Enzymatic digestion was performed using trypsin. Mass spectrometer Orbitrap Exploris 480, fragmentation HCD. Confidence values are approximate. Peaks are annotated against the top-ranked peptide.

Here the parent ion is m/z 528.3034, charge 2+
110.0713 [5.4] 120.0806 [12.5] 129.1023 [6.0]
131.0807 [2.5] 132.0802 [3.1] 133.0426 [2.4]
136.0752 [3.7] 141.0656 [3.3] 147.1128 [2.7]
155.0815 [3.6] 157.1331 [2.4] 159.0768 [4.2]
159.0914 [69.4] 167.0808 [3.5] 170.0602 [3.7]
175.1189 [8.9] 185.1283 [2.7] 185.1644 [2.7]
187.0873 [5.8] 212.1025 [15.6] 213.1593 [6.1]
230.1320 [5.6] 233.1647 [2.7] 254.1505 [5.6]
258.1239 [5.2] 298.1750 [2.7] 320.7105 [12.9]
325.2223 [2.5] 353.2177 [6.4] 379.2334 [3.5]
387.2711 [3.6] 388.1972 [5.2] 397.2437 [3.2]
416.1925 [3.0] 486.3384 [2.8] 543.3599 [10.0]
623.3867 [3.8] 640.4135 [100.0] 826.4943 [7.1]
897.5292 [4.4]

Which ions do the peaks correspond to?
y6 at 640.4135, Imm-W at 159.0914, b3-H2O at 212.1025, y6 2+ at 320.7105, y5 at 543.3599, y1 at 175.1189, y7 at 826.4943, int. PGVV at 353.2177, int. VI at 213.1593, int. PGV at 254.1505, int. AW at 258.1239, a4 at 388.1972, y8 at 897.5292, b2 at 159.0768, y6-NH3 at 623.3867, y3 at 387.2711, int. PG at 155.0815, b2-H2O at 141.0656, b4 at 416.1925, y4 at 486.3384, int. VI-CO at 185.1644, a2 at 131.0807

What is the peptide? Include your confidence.
1) ASAWPGVVIR (confidence 99%)

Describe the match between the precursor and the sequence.
Calculated m/z 528.3035 implies an error of -0.1 ppm.